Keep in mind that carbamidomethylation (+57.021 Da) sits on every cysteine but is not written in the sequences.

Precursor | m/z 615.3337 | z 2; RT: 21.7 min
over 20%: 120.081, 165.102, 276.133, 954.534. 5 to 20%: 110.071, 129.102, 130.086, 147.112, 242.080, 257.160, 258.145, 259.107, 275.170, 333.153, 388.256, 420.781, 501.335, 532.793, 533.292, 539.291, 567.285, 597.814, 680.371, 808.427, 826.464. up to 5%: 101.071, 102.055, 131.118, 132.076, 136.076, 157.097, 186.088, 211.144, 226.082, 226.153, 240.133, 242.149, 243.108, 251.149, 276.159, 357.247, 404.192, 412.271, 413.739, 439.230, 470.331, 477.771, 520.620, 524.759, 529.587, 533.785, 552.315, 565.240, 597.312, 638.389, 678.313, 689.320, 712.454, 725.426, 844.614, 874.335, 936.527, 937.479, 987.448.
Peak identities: F immonium at 120.081, y9 at 954.534, b2 at 276.133, y1-H2O at 129.102, y1 at 147.112, b2-NH3 at 259.107, y1-NH3 at 130.086, y2-NH3 at 258.145, y10-NH3^2 at 533.292, b3 at 333.153, y10-H2O^2 at 532.793, y3 at 388.256, y4 at 501.335, H immonium at 110.071, y2-H2O at 257.160, y7 at 826.464, y2 at 275.170, y6 at 725.426, y5 at 638.389, Q immonium at 101.071, internal TSHL at 439.230, internal LQ at 242.149, y9-H2O at 936.527, y7^2 at 413.739, internal QG at 186.088, y9^2 at 477.771, b4 at 404.192, b9-H2O at 937.479, internal HL at 251.149
Peptide call: FQGATSHLLQK
Estimated confidence: 99%
Modifications: none; Calculated mass: 1228.6564 Da; Mass error: -2.9 ppm; Intensity explained: 65%; Protein: Coagulation factor IX (f9a, A0A1S3STQ4); Neutral mass: 1228.653 Da; Stretches of unproven order: F1-Q2

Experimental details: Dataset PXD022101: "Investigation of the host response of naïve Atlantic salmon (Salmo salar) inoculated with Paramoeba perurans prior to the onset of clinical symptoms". The sample was obtained from Salmo salar. Experimental condition: material: blood serum. Proteins were proteolysed with trypsin. Precursors were fragmented using HCD; instrument: Q Exactive.